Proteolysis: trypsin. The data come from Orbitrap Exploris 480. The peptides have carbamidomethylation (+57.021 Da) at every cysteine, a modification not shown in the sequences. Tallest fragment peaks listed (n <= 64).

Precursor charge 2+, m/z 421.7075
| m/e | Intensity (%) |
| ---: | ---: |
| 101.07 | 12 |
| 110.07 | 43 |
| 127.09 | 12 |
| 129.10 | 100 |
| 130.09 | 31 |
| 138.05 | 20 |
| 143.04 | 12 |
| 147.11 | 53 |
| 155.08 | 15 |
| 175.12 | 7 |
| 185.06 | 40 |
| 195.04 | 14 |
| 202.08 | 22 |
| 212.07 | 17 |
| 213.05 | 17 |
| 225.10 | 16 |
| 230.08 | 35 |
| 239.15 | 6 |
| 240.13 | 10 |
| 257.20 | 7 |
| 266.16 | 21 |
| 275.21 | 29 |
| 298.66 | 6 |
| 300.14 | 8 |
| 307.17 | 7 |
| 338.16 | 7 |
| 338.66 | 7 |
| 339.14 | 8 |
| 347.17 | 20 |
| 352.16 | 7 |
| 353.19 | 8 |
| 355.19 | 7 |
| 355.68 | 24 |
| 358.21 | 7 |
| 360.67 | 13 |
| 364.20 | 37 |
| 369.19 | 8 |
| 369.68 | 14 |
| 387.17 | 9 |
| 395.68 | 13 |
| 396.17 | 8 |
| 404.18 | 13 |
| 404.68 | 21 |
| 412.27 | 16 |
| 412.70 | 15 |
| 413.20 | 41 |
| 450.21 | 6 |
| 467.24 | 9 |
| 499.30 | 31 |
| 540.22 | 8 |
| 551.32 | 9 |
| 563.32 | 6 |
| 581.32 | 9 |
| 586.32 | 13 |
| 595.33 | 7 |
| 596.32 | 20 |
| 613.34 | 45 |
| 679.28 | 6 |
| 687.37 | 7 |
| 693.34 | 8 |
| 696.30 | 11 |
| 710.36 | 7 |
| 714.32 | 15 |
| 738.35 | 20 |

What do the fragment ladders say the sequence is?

A neutral mass of 841.400 Da follows from the precursor at m/z 421.7075 with charge 2+.

Starting from water plus a proton (19.018), the y series reads from the C-terminus:
y1 147.11: +128.09 = K
y2 275.21: +128.10 = K
y3 412.27: +137.06 = H
y4 499.30: +87.03 = S
y5 613.34: +114.04 = N
Delta mass, final y ion to intact peptide (MH+): 229.07 = tentatively D + N, order unknown

In the b series, reading runs from the N-terminus and begins at a proton (1.007):
b2 230.08: +229.07 = tentatively D + N, order unknown
b? 696.30: +466.22 = residues left unassigned
What remains between the final b ion and the whole peptide (MH+, less water)? 128.10 = K

Together the steps give [gap 229.07]NSHKK, with each open stretch written as its mass.

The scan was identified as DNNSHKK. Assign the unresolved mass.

DN accounts for the 229.07 gap (calc. 229.070).
Its calculated mass is 841.404 Da, and the precursor gives 841.400.

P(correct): 99%
Peak assignments: 129.10 [y1-H2O], 147.11 [y1], 613.34 [y5], 110.07 [immonium H], 413.20 [parent-NH3++], 364.20 [y6++], 230.08 [b2], 499.30 [y4], 130.09 [y1-NH3], 275.21 [y2], 355.68 [y6-NH3++], 202.08 [a2], 266.16 [int HK], 596.32 [y5-NH3], 213.05 [b2-NH3], 212.07 [b2-H2O], 225.10 [int SH], 412.27 [y3], 412.70 [parent-H2O++], 696.30 [b6], 467.24 [int NSHK], 339.14 [int NSH], 353.19 [int SHK], 710.36 [y6-NH3], 257.20 [y2-H2O], 355.19 [y6-H2O++], 595.33 [y5-H2O], 307.17 [y5++], 679.28 [b6-NH3], 298.66 [y5-NH3++]